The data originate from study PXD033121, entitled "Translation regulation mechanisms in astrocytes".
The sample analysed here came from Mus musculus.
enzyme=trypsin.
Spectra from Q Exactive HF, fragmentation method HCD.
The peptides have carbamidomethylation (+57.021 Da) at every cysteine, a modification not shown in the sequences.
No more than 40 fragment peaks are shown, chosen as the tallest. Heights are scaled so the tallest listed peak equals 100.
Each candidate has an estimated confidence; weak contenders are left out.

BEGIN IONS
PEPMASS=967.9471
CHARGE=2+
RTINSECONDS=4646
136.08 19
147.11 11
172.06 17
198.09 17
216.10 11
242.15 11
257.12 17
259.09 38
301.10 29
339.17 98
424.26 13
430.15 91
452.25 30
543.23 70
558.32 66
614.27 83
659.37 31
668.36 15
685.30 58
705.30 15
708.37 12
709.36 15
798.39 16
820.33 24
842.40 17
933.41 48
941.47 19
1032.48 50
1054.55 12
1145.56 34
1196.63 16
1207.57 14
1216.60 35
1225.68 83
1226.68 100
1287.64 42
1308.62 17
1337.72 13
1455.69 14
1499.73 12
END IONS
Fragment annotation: nothing assigned
Suggested sequence: no confident match
Neutral mass: 1933.880 Da